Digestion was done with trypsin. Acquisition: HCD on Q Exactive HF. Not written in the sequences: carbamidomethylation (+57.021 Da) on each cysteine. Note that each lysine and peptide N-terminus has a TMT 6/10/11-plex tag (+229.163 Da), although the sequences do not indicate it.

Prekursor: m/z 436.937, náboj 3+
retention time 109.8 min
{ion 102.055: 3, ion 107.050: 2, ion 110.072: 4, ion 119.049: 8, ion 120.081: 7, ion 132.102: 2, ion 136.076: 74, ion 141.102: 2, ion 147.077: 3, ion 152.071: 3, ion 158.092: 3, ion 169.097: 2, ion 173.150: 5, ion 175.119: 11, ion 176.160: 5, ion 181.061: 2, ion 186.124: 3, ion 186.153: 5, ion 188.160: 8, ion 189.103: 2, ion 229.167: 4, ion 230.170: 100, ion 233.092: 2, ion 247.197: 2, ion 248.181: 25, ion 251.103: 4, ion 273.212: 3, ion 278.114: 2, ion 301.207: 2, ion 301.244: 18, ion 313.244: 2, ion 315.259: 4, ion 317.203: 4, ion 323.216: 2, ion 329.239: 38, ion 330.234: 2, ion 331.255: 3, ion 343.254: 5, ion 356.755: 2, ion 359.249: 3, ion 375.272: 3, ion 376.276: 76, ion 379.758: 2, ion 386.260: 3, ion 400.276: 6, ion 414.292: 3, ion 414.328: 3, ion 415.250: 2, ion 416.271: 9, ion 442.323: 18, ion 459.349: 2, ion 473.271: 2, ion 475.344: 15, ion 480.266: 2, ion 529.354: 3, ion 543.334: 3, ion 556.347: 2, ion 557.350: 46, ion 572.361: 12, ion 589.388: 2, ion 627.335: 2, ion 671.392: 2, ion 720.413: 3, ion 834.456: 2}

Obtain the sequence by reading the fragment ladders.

The uncharged mass of the precursor at m/z 436.937 (3+) is 1307.789 Da.

The y ions, taken from the C-terminus, build up from water plus a proton (19.018):
y1 376.276: +357.258 = K(+229.16)
y2 475.344: +99.068 = V
y3 589.388: +114.044 = N
Difference between MH+ and the last y ion: 719.41 = a gap, not read here

Here is the b series, read from the N-terminus and starting from a proton (1.007):
b1 329.239: +328.232 = V with the terminal +229.16
b2 442.323: +113.084 = L/I
b3 557.350: +115.027 = D
b4 720.413: +163.063 = Y
b5 834.456: +114.043 = N
From: last b ion; to: whole peptide (MH+ - H2O); difference: 456.33 = a gap that may be K(+229.16) + V (this step gives no order)

The peptide matched here is VIDYNVK; its mass is calculated as 1307.785 Da. These steps cannot tell L from I.

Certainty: 98%
Ion assignments: 136.08 is Y immonium | 230.17 is cleaved tag | 278.11 is internal YN | 301.24 is a1 | 329.24 is b1 | 359.25 is y1-NH3 | 376.28 is y1 | 414.33 is a2 | 442.32 is b2 | 475.34 is y2 | 529.35 is a3 | 557.35 is b3 | 572.36 is y3-NH3 | 589.39 is y3 | 720.41 is b4 | 834.46 is b5